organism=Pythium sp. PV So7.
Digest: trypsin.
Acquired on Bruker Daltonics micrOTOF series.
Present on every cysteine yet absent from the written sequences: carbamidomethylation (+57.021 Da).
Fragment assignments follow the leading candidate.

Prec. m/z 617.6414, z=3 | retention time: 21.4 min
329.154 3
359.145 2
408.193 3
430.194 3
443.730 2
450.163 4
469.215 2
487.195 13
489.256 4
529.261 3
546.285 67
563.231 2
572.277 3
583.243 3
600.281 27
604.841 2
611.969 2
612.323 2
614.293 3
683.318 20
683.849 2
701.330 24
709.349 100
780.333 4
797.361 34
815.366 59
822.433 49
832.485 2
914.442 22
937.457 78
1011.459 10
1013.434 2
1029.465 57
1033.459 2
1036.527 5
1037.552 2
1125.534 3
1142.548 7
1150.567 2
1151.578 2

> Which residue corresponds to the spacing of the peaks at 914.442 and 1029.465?
The separation is 115.023, consistent with aspartate (D) at residue mass 115.027.

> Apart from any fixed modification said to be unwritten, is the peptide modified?
No.

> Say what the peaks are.
  359.145 b3
  430.194 internal-TNVD
  450.163 internal-YGND
  487.195 b4
  529.261 y5-NH3
  546.285 y5
  583.243 b5-NH3
  600.281 b5
  611.969 prec-NH3(3+)
  683.318 b6-H2O
  701.330 b6
  709.349 y6
  797.361 b7-H2O
  815.366 b7
  822.433 y7
  914.442 b8
  937.457 y8
  1011.459 b9-H2O
  1029.465 b9
  1036.527 y9
  1125.534 b10-NH3
  1142.548 b10
  1150.567 y10
  1151.578 y10 13C

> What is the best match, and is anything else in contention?
CPTQLTNVDLYGNDIK
Estimated probability: 0.95

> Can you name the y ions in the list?
y5, y6, y7, y8, y9 and y10.

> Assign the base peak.
The ion y6 accounts for m/z 709.349: the last 6 residues (YGNDIK), charge 1+.